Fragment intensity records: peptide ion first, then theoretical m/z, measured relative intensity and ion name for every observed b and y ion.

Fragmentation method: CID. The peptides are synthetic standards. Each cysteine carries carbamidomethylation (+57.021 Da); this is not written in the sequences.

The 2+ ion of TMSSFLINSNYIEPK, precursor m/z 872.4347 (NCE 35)
244.166 4 y2
320.127 4 b3
373.208 52 y3
407.159 4 b4
486.292 33 y4
539.282 12 y9++
554.228 15 b5
649.356 98 y5
667.312 61 b6
669.359 16 y11++
712.875 5 y12++
756.391 29 y13++
763.398 100 y6
780.396 93 b7
850.430 90 y7
894.439 5 b8
964.473 68 y8
981.471 3 b9
1077.557 18 y9
1095.514 21 b10
1190.642 6 y10
1258.577 10 b11
1337.710 6 y11
1371.661 12 b12
1424.742 2 y12
1500.704 7 b13
1511.774 4 y13
1597.757 2 b14

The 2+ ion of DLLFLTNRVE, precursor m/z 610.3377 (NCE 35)
229.118 15 b2
247.129 13 y2
342.202 30 b3
366.206 1 y6++
403.230 6 y3
439.740 2 y7++
487.277 100 b8++
489.271 30 b4
496.282 21 y8++
517.273 22 y4
536.811 96 b9++
552.824 1 y9++
602.355 9 b5
618.321 52 y5
703.403 17 b6
731.405 49 y6
817.445 2 b7
878.473 48 y7
973.547 50 b8
991.557 7 y8
1072.615 49 b9

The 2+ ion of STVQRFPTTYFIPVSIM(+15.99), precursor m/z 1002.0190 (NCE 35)
288.155 1 b3
366.169 2 y3
416.214 1 b4
459.246 1 b8++
465.238 1 y4
562.291 70 y5
572.315 4 b5
591.301 1 b10++
664.835 2 b11++
675.375 7 y6
719.383 8 b6
721.377 4 b12++
769.904 1 b13++
794.416 1 y13++
816.436 2 b7
819.438 4 b14++
822.443 6 y7
858.445 2 y14++
862.954 6 b15++
907.979 2 y15++
917.484 4 b8
919.496 9 b16++
958.503 2 y16++
985.506 8 y8
1018.532 5 b9
1086.554 2 y9
1181.595 9 b10
1187.602 1 y10
1284.654 6 y11
1328.663 9 b11
1431.723 3 y12
1441.747 100 b12
1538.800 1 b13
1587.824 1 y13
1637.869 8 b14
1715.883 1 y14
1724.901 2 b15
1837.985 1 b16
1915.999 1 y16

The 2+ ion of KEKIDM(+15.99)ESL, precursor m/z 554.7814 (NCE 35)
219.134 19 y2
250.166 1 b4++
258.145 5 b2
307.679 1 b5++
348.177 3 y3
381.197 4 b6++
386.240 10 b3
426.213 3 y7++
445.718 22 b7++
489.234 100 b8++
490.734 2 y8++
495.212 34 y4
499.324 23 b4
610.239 14 y5
614.351 59 b5
723.323 8 y6
761.386 13 b6
851.418 21 y7
890.429 28 b7
977.461 5 b8
980.461 35 y8

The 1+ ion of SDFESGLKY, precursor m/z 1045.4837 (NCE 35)
310.176 5 y2
350.135 2 b3
423.260 4 y3
479.177 5 b4
480.282 7 y4
566.209 5 b5
567.314 27 y5
623.231 21 b6
696.356 5 y6
736.315 51 b7
843.425 100 y7
864.410 59 b8
958.452 1 y8

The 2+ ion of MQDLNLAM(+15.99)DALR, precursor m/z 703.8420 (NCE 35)
260.106 14 b2
288.203 8 y2
346.673 1 y6++
359.240 9 y3
375.133 29 b3
403.215 1 y7++
460.237 10 y8++
474.267 19 y4
488.217 15 b4
574.292 4 y10++
602.260 14 b5
621.302 35 y5
638.322 18 y11++
692.340 100 y6
715.344 15 b6
786.381 7 b7
805.424 42 y7
919.467 74 y8
933.417 6 b8
1032.551 23 y9
1048.444 6 b9
1119.481 5 b10
1147.578 76 y10
1232.565 11 b11
1275.636 2 y11

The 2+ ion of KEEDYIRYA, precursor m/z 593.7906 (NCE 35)
253.118 5 y2
258.145 6 b2
261.655 1 y4++
343.187 1 y5++
387.187 6 b3
409.219 21 y3
467.735 23 b7++
502.214 41 b4
522.303 25 y4
529.743 1 y8++
549.267 19 b8++
665.278 6 b5
685.367 79 y5
778.362 9 b6
800.394 36 y6
929.436 78 y7
934.463 3 b7
1058.479 100 y8
1097.526 1 b8

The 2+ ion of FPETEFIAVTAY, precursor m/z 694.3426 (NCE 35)
245.128 2 b2
253.118 9 y2
354.166 46 y3
374.171 1 b3
453.234 11 y4
475.219 4 b4
524.271 28 y5
604.261 41 b5
637.356 11 y6
751.330 7 b6
784.424 4 y7
864.414 28 b7
913.467 2 y8
935.451 13 b8
1014.514 1 y9
1034.519 100 b9
1135.567 11 b10
1143.557 1 y10
1206.604 24 b11
1240.610 1 y11

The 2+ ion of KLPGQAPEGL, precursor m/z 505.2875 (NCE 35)
189.123 9 y2
242.186 18 b2
298.182 1 b6++
318.166 2 y3
339.239 3 b3
396.261 38 b4
411.229 6 b8++
415.219 18 y4
439.740 100 b9++
486.256 54 y5
524.319 16 b5
595.356 15 b6
614.314 3 y6
671.336 4 y7
692.409 32 b7
768.389 58 y8
821.452 8 b8
878.473 45 b9
881.473 13 y9

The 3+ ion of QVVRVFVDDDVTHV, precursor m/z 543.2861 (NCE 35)
178.600 1 y3++
228.134 9 b2
242.156 27 b4++
255.145 18 y2
291.690 1 b5++
327.203 95 b3
343.161 9 y6++
356.193 62 y3
365.224 8 b6++
400.675 14 y7++
414.758 12 b7++
450.209 35 y8++
455.261 42 y4
472.272 13 b8++
483.304 19 b4
529.785 12 b9++
570.288 29 y5
573.277 7 y10++
582.372 6 b5
587.299 6 b10++
636.833 5 b11++
651.328 19 y11++
685.315 36 y6
687.357 7 b12++
700.862 100 y12++
729.441 9 b6
750.396 3 y13++
755.886 16 b13++
800.342 89 y7
828.509 9 b7
899.411 51 y8
943.536 2 b8
1046.479 2 y9
1145.547 1 y10
1173.590 1 b10
1373.706 1 b12